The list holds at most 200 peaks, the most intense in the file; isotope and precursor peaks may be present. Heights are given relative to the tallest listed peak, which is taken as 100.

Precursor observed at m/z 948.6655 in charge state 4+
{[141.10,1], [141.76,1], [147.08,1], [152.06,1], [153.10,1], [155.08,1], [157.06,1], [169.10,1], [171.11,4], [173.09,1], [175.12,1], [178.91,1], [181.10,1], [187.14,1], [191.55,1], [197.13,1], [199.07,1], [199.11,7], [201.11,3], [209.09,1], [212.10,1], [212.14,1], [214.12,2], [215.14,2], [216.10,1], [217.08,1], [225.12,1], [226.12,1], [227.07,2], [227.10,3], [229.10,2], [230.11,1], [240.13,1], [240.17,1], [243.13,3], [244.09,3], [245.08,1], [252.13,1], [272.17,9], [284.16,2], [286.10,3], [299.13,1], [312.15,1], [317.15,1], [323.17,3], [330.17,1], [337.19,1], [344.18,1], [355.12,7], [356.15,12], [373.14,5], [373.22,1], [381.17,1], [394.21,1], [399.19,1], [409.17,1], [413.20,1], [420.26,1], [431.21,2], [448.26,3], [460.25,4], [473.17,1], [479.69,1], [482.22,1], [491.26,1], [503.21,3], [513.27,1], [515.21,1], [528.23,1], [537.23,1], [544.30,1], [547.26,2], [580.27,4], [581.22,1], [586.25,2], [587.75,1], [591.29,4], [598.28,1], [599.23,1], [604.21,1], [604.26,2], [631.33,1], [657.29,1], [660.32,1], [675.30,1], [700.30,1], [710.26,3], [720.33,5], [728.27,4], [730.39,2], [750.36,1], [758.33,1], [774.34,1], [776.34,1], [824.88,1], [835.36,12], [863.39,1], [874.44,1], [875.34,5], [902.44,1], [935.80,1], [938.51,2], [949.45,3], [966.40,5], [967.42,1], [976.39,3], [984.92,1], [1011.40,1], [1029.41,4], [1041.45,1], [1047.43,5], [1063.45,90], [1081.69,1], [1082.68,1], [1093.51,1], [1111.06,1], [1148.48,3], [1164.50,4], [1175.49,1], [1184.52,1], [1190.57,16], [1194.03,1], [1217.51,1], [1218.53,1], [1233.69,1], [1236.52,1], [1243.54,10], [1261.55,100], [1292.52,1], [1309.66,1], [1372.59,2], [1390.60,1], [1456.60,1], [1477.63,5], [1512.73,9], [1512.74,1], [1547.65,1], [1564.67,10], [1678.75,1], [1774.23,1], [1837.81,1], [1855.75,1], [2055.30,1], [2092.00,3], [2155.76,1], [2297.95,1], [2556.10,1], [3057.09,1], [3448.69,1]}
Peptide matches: {"EDQPEEFTATSGYTQSTIEISSEPTPMDEMSTPR": 0.99}
Formula: C158H243N39O65S2 | Calculated monoisotopic mass: 3790.6350 Da | Precursor mass error: -0.5 ppm | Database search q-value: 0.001 | Taxon: Mus musculus | Observed mass: 3790.633 Da | Residues whose order the peaks leave open: E1-D2, P4-E5, S11-G12, Y13-I20
Marked peaks:
155.08,internal TA-H2O
171.11,internal PT-CO
173.09,internal TA
175.12,y(1)
181.10,internal PT-H2O
187.14,internal TI-CO
197.13,internal TI-H2O
199.11,internal PT
201.11,internal PM-CO
209.09,internal PE-H2O
212.10,internal TQ-H2O
215.14,internal TI
216.10,internal QS
217.08,a(2)
225.12,internal IE-H2O
226.12,internal QP
227.07,b(2)-H2O
227.10,internal PE
229.10,internal PM
230.11,internal TQ
243.13,internal IE
244.09,internal DQ
245.08,b(2)
272.17,y(2)
299.13,internal TQS-H2O
312.15,internal EIS-H2O
317.15,internal TQS
330.17,internal EIS
344.18,internal TIE
355.12,b(3)-H2O
356.15,internal PEE
373.14,b(3)
373.22,y(3)
409.17,internal TSGY
431.21,internal STIE
460.25,y(4)
473.17,internal PMDE
503.21,internal PEEF
581.22,b(5)-H2O
591.29,y(5)
599.23,b(5)
604.26,internal PEEFT
675.30,internal PEEFTA
710.26,b(6)-H2O
720.33,y(6)
728.27,b(6)
835.36,y(7)
875.34,b(7)
966.40,y(8)
976.39,b(8)
1029.41,b(9)-H2O
1047.43,b(9)
1063.45,y(9)
1148.48,b(10)
1164.50,y(10)
1243.54,y(11)-H2O
1261.55,y(11)
1292.52,b(12)
1372.59,y(12)-H2O
1390.60,y(12)
1477.63,y(13)
1547.65,y(14)-NH3
1564.67,y(14)
1855.75,b(17)-NH3

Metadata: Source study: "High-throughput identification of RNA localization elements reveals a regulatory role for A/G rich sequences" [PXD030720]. The analysed material came from Mus musculus. The sample: material: RNA pull-down eluate from differentiated neuronal cell lysate; extract: desthiobiotinylated RNA affinity purification. Protein cleavage by trypsin. Mass spectrometer used: Q Exactive HF. Fragments with a clear isotope pattern were recalculated as singly charged ions.